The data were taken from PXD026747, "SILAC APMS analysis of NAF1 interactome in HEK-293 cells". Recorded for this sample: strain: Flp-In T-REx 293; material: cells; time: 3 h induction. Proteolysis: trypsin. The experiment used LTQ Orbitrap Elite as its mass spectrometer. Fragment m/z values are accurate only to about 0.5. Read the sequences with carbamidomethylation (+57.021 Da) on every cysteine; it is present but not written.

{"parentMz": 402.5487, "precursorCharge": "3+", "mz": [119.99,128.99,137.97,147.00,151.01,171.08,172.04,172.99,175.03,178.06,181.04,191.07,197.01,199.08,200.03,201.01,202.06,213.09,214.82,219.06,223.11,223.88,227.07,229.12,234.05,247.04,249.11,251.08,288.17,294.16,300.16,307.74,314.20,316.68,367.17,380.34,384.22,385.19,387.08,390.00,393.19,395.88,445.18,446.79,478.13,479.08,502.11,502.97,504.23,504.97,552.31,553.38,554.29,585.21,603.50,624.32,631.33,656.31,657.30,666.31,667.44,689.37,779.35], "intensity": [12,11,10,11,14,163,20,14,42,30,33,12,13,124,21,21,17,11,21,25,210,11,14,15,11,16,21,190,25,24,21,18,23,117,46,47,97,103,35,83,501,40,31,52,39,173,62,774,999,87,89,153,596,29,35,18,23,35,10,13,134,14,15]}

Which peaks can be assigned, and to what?
504.23 y9++; 171.08 a2; 199.08 b2; 390.00 y7++; 446.79 y8++; 181.04 b2-H2O; 631.33 y6-NH3; 314.20 b3

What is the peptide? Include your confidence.
1) VVDLMAHMASK[Label:2H(4)]: 98%

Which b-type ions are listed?
b2 and b3.

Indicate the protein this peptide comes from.
Glyceraldehyde-3-phosphate dehydrogenase (GAPDH, P04406), residues 324 to 334.

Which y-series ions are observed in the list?
y7, y8 and y9.